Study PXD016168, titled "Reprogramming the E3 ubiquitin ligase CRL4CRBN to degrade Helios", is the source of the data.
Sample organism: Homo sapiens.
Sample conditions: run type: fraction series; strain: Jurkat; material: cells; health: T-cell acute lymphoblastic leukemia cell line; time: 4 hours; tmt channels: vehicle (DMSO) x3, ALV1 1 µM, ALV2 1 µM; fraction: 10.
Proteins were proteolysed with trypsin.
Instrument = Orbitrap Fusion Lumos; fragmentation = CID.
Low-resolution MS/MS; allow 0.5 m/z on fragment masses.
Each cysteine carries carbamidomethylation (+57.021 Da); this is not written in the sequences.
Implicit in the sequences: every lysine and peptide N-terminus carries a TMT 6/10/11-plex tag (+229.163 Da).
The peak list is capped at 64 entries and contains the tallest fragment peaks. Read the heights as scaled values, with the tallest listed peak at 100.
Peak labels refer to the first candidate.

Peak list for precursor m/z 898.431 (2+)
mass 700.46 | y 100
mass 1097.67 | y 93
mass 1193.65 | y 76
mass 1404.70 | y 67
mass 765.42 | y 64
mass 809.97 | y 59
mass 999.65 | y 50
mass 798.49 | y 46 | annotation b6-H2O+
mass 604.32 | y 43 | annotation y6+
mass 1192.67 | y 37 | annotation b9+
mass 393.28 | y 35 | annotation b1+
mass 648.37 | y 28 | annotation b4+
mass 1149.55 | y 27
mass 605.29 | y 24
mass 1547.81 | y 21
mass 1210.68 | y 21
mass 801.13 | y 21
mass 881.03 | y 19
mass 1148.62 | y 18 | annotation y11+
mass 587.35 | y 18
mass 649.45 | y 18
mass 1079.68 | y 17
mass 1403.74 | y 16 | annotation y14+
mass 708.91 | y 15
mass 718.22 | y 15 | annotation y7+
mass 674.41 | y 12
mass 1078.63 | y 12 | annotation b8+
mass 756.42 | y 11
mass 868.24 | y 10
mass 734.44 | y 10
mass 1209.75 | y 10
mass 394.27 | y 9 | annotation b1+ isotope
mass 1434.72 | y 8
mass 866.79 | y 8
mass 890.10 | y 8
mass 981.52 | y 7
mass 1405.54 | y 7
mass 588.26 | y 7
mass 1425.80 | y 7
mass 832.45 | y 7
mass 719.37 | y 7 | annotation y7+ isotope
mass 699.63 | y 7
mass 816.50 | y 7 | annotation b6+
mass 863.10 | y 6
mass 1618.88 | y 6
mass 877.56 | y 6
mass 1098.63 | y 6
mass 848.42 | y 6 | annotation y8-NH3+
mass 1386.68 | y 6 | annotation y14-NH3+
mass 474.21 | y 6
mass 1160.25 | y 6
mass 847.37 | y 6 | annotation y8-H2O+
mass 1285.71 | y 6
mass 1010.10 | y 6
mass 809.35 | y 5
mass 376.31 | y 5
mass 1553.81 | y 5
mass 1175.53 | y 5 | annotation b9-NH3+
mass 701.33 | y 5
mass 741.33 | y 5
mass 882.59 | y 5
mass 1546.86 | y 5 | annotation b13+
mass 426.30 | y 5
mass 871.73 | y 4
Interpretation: YPGTPADFNPGSLAC
Estimated probability: 90%
Monoisotopic mass: 1794.8450 Da
Matched intensity: 25%
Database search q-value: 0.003
Source protein: A-kinase anchor protein 9 (AKAP9, Q99996)
Location: 3850-3864
Neutral mass: 1794.847 Da
Peptide ends: one end was not made by the enzyme